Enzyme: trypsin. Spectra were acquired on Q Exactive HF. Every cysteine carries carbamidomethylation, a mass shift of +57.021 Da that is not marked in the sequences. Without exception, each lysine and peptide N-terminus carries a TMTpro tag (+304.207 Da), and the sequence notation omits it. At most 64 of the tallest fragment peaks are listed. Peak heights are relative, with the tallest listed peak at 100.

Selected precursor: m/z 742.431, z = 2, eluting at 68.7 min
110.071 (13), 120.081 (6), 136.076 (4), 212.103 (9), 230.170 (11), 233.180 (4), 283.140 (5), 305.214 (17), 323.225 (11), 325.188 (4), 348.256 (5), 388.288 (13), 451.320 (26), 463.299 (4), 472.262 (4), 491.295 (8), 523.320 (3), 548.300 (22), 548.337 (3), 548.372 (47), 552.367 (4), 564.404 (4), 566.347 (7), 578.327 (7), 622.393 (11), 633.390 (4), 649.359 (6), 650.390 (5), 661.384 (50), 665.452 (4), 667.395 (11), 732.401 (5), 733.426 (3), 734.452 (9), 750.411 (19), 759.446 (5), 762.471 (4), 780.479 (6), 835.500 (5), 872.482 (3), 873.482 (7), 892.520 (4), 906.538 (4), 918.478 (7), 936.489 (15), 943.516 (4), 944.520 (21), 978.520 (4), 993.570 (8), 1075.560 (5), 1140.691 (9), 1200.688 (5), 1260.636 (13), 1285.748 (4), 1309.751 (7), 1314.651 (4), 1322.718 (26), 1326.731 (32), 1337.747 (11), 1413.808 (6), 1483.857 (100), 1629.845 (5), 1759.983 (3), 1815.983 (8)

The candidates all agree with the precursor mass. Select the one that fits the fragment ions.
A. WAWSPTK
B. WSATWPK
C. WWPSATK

Best fit: B
b and y ions with a match: 4 for A, 11 for B and 4 for C.

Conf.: 99%
Explained peaks:
parent	1483.857
y2	548.372
y1	451.320
b4	750.411
tag ion	305.214
b5	936.489
y3	734.452
y6	993.570
b1	491.295
b2	578.327
b5-H2O	918.478
b3	649.359
y4	835.500
b4-H2O	732.401
a1	463.299
y5	906.538
parent-H2O++	733.426